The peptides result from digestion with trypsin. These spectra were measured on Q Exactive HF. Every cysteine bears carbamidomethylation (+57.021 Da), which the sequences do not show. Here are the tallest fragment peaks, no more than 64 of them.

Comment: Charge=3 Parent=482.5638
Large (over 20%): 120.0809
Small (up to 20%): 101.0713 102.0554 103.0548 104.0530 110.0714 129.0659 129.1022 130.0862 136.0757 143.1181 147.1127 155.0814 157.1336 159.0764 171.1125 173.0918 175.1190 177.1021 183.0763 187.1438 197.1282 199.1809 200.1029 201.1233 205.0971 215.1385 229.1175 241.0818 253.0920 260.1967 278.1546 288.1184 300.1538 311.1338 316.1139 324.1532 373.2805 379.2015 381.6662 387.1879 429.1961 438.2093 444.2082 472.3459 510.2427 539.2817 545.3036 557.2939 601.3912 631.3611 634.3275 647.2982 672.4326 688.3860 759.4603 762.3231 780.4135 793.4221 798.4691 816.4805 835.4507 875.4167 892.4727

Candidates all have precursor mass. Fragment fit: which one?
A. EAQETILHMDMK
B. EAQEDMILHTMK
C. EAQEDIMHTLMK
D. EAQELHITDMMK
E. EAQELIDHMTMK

E, i.e. EAQELIDHMTMK.

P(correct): 99%
Peak assignments:
imm Q: 101.0713
a(1)+: 102.0554
imm M: 104.0530
imm H: 110.0714
y(1)-H2O+: 129.1022
y(1)-NH3+: 130.0862
y(1)+: 147.1127
a(2)+: 173.0918
b(2)-H2O+: 183.0763
y(2)+: 278.1546
b(3)-H2O+: 311.1338
y(5)++: 324.1532
y(3)+: 379.2015
y(6)++: 381.6662
y(7)-H2O++: 429.1961
y(7)++: 438.2093
y(4)+: 510.2427
y(5)+: 647.2982
y(6)+: 762.3231
y(7)+: 875.4167